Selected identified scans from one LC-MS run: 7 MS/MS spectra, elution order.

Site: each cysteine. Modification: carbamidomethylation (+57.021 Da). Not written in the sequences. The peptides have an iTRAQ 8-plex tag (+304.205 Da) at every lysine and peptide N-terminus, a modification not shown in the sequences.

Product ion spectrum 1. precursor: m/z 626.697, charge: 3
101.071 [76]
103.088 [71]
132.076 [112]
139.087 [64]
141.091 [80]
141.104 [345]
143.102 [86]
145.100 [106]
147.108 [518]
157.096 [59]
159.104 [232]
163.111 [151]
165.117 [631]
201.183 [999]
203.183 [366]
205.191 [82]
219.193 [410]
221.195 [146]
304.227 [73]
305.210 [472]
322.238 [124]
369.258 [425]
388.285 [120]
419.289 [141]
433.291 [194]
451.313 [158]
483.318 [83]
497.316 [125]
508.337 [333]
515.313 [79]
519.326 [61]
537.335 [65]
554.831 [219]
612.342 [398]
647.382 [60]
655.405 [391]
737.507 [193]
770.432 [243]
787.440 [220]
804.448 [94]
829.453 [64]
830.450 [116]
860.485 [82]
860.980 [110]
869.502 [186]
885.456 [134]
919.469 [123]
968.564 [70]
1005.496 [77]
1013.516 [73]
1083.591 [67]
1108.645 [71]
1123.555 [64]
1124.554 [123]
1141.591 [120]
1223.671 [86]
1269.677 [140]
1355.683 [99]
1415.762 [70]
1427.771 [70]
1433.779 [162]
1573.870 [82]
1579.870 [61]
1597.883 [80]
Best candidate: KQQDDFGK (confidence 99%)
Molecular formula: C62[13C]21H136N21[15N]3O24
Bonds covered: 7 of 7
Marked peaks: 101.071 [immonium Q]; 305.210 [whole tag]; 369.258 [b1^2]; 433.291 [b2^2]; 451.313 [y1]; 497.316 [b3^2]; 508.337 [y2]; 554.831 [b4^2]; 612.342 [b5^2]; 655.405 [y3]; 737.507 [b1]; 770.432 [y4]; 885.456 [y5]; 1013.516 [y6]; 1108.645 [b4]; 1123.555 [y7-18]; 1124.554 [y7-17]; 1223.671 [b5]; 1427.771 [b7]

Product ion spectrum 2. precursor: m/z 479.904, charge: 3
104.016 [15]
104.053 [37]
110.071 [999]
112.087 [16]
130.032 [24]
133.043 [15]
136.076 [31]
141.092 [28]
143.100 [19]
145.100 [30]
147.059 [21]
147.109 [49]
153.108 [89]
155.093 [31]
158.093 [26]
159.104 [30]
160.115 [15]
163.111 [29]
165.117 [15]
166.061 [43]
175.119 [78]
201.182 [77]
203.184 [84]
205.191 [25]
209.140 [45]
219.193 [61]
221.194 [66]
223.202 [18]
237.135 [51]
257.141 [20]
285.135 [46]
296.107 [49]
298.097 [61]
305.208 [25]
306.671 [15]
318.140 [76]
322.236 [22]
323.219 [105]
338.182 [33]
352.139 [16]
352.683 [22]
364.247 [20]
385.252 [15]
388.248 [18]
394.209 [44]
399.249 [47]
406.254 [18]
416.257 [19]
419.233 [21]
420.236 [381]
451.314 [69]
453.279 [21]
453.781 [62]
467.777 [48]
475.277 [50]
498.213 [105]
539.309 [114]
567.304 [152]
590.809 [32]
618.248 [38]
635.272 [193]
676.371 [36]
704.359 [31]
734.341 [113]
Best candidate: DFHVHCYR (confidence 99%)
Molecular formula: C57[13C]7H92N19[15N]O16S
Bonds covered: 7 of 7
Marked peaks: 110.071 [immonium H]; 112.087 [immonium R-17]; 133.043 [immonium C(cam)]; 136.076 [immonium Y]; 158.093 [y1-17]; 175.119 [y1]; 209.140 [int HV-28]; 237.135 [int HV]; 257.141 [int FH-28]; 285.135 [int FH]; 298.097 [int HC]; 318.140 [y4^2]; 338.182 [y2]; 352.683 [b3^2]; 420.236 [b1]; 498.213 [y3]; 539.309 [a2]; 567.304 [b2]; 618.248 [y4-17]; 635.272 [y4]; 676.371 [a3]; 704.359 [b3]; 734.341 [y5]

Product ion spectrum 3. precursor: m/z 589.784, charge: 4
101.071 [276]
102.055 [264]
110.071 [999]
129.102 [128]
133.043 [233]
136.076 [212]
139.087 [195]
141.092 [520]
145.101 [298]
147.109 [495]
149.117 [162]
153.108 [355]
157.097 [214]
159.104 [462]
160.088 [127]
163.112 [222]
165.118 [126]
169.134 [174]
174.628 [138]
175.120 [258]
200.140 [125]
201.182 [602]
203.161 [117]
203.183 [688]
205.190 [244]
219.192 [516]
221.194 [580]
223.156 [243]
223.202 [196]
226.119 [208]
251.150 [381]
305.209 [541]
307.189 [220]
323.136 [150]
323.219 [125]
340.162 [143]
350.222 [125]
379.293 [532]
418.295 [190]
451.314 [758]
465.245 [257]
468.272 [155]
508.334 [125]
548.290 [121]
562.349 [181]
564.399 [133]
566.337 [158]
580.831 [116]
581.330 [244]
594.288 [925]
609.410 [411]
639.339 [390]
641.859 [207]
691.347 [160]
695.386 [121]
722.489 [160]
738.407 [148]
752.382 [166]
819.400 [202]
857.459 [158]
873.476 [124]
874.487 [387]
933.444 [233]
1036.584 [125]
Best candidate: YNGVFQECCQAEDK (confidence 90%)
Molecular formula: C86[13C]14H154N26[15N]2O33S2
Bonds covered: 6 of 13
Marked peaks: 101.071 [immonium Q]; 102.055 [immonium E]; 133.043 [immonium C(cam)]; 136.076 [immonium Y]; 305.209 [whole tag]; 451.314 [y1]; 468.272 [b1]; 566.337 [y2]; 639.339 [b3]; 695.386 [y3]; 738.407 [b4]

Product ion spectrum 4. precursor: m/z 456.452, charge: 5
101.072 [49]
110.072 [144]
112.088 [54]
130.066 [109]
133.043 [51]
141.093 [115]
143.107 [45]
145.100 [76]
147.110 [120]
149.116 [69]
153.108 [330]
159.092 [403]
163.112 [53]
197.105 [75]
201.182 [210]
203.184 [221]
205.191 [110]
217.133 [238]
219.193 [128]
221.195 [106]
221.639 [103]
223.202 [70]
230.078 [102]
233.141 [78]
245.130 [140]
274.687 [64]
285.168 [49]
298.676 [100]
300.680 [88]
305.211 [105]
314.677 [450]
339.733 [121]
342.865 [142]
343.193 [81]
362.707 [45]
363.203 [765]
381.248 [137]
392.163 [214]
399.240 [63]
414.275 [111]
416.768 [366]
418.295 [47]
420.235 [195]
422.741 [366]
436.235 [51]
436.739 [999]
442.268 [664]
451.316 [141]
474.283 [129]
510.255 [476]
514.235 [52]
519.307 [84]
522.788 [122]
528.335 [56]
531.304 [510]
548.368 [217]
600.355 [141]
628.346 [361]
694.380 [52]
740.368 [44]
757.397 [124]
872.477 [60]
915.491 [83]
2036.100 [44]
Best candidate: HWPFM[Oxidation]VVNDAGRPK (confidence 99%)
Molecular formula: C90[13C]14H160N28[15N]2O25S
Bonds covered: 11 of 13
Marked peaks: 110.072 [immonium H]; 112.088 [immonium R-17]; 159.092 [immonium W]; 221.639 [b1^2]; 230.078 [int ND]; 274.687 [y2^2]; 285.168 [int AGR]; 305.211 [whole tag]; 314.677 [b2^2]; 363.203 [b3^2]; 381.248 [y4^2]; 392.163 [int PFM[Oxidation]]; 414.275 [a1]; 416.768 [y5^2]; 436.739 [b4^2]; 442.268 [b1]; 451.316 [y1]; 474.283 [y6^2]; 510.255 [b5^2]; 522.788 [y7-17^2]; 531.304 [y7^2]; 548.368 [y2]; 600.355 [a2]; 628.346 [b2]; 872.477 [b4]

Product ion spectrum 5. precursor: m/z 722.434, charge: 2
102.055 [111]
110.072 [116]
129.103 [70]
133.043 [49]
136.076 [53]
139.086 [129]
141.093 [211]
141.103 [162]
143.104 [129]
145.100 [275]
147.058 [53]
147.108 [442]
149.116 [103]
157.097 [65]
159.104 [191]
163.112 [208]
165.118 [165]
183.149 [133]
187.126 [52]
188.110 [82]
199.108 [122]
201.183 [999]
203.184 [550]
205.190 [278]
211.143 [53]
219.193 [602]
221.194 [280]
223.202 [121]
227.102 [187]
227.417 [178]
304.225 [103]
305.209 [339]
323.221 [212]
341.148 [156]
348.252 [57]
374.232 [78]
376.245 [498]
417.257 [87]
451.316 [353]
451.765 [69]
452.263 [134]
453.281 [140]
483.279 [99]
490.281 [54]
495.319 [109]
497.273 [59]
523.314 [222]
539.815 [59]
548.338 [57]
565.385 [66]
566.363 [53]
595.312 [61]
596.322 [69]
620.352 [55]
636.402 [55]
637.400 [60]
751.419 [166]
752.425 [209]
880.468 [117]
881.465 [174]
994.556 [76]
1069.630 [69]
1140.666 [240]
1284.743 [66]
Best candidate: AFLDELK (confidence 90%)
Molecular formula: C53[13C]14H110N14[15N]2O18
Bonds covered: 6 of 6
Marked peaks: 102.055 [immonium E]; 305.209 [whole tag]; 348.252 [a1]; 376.245 [b1]; 451.316 [y1]; 495.319 [a2]; 523.314 [b2]; 636.402 [b3]; 751.419 [b4]; 880.468 [b5]

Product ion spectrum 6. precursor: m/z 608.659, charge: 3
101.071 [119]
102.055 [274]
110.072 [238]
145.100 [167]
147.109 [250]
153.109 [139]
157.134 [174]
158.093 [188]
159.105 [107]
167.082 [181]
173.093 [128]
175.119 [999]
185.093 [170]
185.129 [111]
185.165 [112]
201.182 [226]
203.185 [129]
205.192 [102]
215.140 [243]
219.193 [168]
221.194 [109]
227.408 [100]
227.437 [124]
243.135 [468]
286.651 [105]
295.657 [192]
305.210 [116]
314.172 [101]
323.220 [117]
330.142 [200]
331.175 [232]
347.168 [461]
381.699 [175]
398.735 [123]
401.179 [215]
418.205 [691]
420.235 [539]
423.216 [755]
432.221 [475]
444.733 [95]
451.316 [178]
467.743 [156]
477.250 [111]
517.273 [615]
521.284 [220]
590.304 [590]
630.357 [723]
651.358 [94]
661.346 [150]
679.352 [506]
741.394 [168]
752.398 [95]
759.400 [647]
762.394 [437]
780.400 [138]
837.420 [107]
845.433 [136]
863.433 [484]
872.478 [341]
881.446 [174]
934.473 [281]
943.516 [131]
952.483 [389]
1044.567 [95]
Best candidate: DTSATTALELVAGDR (confidence 99%)
Molecular formula: C69[13C]7H130N21[15N]O29
Bonds covered: 12 of 14
Marked peaks: 102.055 [immonium E]; 157.134 [int AL-28]; 158.093 [y1-17]; 173.093 [int AT]; 175.119 [y1]; 185.129 [int AL]; 215.140 [int LE-28]; 243.135 [int LE]; 305.210 [whole tag]; 330.142 [y3-17]; 347.168 [y3]; 401.179 [y4-17]; 418.205 [y4]; 420.235 [b1]; 517.273 [y5]; 521.284 [b2]; 590.304 [b3-18]; 630.357 [y6]; 651.358 [a4]; 661.346 [b4-18]; 679.352 [b4]; 741.394 [y7-18]; 759.400 [y7]; 762.394 [b5-18]; 780.400 [b5]; 863.433 [b6-18]; 872.478 [y8]; 881.446 [b6]; 934.473 [b7-18]; 943.516 [y9]; 952.483 [b7]; 1044.567 [y10]

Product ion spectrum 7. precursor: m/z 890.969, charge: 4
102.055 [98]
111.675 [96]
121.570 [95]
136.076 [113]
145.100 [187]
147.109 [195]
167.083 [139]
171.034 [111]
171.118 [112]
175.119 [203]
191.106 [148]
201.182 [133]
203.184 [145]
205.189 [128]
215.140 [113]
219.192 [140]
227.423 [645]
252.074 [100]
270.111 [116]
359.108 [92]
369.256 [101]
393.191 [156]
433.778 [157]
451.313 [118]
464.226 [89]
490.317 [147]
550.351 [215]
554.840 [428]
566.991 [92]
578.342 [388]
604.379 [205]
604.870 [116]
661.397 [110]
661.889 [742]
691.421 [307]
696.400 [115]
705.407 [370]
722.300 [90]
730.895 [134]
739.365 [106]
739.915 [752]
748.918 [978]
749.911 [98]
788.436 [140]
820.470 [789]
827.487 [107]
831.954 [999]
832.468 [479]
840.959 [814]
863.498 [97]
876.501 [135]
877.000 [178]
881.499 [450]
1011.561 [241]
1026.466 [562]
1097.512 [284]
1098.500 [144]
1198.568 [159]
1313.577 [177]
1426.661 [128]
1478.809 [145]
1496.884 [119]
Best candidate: KEIEVDSSPSVLEILDTAGTEQFASMR (confidence 99%)
Molecular formula: C140[13C]14H254N38[15N]2O53S
Bonds covered: 19 of 26
Marked peaks: 102.055 [immonium E]; 175.119 [y1]; 369.256 [b1^2]; 393.191 [y3]; 433.778 [b2^2]; 464.226 [y4]; 490.317 [b3^2]; 554.840 [b4^2]; 604.379 [b5^2]; 661.889 [b6^2]; 696.400 [b7-18^2]; 705.407 [b7^2]; 739.365 [y6]; 739.915 [b8-18^2]; 748.918 [b8^2]; 788.436 [b9-18^2]; 831.954 [b10-18^2]; 840.959 [b10^2]; 881.499 [b11-18^2]; 1011.561 [b13^2]; 1026.466 [y9]; 1097.512 [y10]; 1198.568 [y11]; 1313.577 [y12]; 1426.661 [y13]; 1478.809 [b8-18]

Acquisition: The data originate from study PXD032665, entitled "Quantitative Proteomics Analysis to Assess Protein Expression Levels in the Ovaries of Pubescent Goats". Species sampled: Capra hircus. Experimental condition: strain: Anhui white goat; material: ovary; itraq mix: prepubertal and pubertal ovaries. Enzyme used for proteolysis: trypsin. These spectra were measured on Q Exactive HF.